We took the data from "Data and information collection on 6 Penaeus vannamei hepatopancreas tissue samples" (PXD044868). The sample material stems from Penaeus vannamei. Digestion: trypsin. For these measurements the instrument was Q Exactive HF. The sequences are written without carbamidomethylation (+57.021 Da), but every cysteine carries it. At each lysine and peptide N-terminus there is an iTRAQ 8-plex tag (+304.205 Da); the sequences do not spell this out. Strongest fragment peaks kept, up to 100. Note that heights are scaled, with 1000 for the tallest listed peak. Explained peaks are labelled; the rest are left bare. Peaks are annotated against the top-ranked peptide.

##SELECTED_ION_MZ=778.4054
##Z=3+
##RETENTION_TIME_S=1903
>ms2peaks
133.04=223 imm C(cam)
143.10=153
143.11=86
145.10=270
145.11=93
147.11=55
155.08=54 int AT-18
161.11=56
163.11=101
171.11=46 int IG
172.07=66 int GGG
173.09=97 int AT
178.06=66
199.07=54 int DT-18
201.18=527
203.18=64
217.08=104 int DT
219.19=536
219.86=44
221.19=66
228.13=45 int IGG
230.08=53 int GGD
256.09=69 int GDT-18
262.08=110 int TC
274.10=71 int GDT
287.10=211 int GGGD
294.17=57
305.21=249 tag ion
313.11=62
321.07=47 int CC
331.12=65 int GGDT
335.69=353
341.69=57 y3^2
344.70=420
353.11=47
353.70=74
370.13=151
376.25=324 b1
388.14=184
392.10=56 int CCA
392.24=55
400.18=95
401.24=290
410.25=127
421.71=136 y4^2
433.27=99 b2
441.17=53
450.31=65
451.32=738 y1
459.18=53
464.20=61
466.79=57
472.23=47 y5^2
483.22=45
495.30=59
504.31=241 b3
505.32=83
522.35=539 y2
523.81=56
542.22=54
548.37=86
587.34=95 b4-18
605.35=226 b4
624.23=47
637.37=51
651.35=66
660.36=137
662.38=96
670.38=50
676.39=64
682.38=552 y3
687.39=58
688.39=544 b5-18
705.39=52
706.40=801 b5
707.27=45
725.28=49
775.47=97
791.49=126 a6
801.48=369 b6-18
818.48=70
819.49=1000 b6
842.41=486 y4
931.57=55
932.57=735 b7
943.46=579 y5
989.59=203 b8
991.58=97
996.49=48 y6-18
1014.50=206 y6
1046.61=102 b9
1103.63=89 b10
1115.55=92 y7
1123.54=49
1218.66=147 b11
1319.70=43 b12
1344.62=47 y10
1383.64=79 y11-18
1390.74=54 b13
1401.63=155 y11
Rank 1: AGATTIIGGGDTATCCAK, probability 0.99
Modified residues: only the fixed ones
Calculated mass: 2332.1976 Da
Error: -1.4 ppm
Explained intensity: 65%
Cleavages seen: 17 of 17
Observed mass: 2332.194 Da